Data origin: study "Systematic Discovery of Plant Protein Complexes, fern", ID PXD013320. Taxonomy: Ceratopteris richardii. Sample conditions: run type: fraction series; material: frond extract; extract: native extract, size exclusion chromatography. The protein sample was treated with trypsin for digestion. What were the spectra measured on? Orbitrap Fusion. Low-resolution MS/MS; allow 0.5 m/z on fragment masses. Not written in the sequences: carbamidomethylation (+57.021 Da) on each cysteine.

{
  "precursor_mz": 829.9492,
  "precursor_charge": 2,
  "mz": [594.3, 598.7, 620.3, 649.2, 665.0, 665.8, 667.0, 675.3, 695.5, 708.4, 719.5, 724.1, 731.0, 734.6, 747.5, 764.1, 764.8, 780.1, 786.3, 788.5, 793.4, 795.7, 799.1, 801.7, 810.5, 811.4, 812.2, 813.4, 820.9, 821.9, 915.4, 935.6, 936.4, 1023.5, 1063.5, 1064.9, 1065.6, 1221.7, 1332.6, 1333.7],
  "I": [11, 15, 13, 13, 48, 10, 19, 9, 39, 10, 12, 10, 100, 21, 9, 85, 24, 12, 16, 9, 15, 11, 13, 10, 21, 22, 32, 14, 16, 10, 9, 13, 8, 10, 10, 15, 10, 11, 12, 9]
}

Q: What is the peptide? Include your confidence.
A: VVAGPGDKPMIGVQYK
Confidence: almost certain, 99%

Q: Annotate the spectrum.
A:
| m/z | ion |
|---|---|
| 731.0 | y14²⁺ |
| 695.5 | y13²⁺ |
| 820.9 | parent-H2O²⁺ |
| 935.6 | y8 |
| 1332.6 | y12 |
| 594.3 | y5 |
| 1221.7 | b13 |
| 1065.6 | b11 |
| 1063.5 | y9 |
| 1333.7 | y12 M+1 |
| 936.4 | y8 M+1 |